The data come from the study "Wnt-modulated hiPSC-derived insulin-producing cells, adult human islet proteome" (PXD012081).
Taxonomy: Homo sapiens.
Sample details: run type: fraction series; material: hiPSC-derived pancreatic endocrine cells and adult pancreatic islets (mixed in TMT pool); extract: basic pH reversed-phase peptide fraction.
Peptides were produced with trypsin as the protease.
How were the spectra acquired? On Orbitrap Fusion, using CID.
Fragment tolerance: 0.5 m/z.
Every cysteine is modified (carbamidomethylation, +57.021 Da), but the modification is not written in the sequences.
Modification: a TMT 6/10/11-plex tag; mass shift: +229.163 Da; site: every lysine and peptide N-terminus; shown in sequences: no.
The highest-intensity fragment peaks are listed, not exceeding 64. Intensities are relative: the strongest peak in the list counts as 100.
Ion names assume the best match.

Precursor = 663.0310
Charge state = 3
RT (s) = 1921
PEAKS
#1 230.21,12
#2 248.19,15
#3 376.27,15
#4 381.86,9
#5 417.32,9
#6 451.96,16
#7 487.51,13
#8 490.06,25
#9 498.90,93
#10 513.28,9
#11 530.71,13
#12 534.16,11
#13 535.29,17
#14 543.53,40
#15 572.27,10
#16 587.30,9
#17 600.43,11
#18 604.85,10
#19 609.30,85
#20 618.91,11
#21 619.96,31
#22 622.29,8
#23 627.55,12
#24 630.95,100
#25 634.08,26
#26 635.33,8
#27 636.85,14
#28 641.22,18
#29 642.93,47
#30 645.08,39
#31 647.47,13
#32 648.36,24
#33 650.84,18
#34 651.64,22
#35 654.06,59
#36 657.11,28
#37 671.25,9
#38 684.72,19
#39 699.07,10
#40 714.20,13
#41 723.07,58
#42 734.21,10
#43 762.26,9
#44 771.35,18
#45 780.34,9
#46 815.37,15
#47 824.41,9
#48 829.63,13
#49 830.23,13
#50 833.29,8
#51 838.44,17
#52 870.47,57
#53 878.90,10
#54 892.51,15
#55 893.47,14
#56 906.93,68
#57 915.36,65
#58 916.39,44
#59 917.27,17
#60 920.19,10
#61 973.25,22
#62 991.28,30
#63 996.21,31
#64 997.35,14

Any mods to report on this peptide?
Negative.

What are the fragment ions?
513.28 is y2, 714.20 is y4, 771.35 is y5, 996.21 is y7, 498.90 is y7 2+, 534.16 is y8 2+, 634.08 is b4, 762.26 is b5, 833.29 is b6, 920.19 is b7, 991.28 is b8, 609.30 is b10 2+, 657.11 is prec-H2O 3+, 997.35 is y7 13C

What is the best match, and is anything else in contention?
FASVQASAPQGNSHK
ID confidence: high

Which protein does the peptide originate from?
Zinc finger protein 608 (ZNF608, Q9ULD9), residues 85 to 99.